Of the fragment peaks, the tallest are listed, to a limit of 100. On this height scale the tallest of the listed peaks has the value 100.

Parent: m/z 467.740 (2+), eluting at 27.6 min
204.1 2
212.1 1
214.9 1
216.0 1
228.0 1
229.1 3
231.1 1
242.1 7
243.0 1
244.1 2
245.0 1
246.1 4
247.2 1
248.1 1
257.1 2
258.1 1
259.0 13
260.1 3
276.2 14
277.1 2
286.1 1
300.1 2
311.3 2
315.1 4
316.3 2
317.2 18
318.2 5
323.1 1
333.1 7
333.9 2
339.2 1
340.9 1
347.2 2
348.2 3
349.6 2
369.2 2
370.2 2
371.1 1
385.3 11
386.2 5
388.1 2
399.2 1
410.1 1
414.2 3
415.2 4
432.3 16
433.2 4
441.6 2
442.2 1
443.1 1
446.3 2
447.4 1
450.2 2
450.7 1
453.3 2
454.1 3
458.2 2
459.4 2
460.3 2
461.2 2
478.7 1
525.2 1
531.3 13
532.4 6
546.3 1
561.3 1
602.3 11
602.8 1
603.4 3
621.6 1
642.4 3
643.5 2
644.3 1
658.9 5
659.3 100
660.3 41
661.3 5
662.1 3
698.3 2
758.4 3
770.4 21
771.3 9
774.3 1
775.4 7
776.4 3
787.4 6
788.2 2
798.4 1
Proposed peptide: M[+15.9949]AGRNIEK
Posterior probability: 90%
Also possible: none close
Mods: oxidation on M1 | Chemical formula: C37H67N13O13S | Calculated monoisotopic mass: 933.4702 Da | Intensity explained: 52% | Backbone bonds with an ion: 3 of 7 | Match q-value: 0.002 | Precursor neutral mass: 933.465 Da | Residues the ladder does not order: A2-G3, N5-K8
Peak labels:
659.3 → y5
660.3 → y5 M+1
770.4 → b7-H2O or y7-NH3
432.3 → b4
276.2 → y2 or b3
259.0 → y2-NH3 or b3-NH3
385.3 → y7-H2O²⁺
787.4 → y7
415.2 → b4-NH3
433.2 → b4 M+1
414.2 → b4-H2O
698.3 → y6-H2O

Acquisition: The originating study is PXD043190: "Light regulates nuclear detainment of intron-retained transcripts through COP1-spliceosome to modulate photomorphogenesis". This one is from Arabidopsis thaliana. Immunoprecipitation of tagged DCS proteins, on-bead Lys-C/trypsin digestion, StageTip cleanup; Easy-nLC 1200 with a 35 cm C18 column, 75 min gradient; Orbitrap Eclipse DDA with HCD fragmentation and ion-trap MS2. Conditions of this sample: genotype: DCS5 overexpression (YFP tag); treatment: immunoprecipitation bait DCS5 (YFP tag). Enzyme used for proteolysis: trypsin. Fragmentation: HCD. Fragment m/z values are accurate only to about 0.5.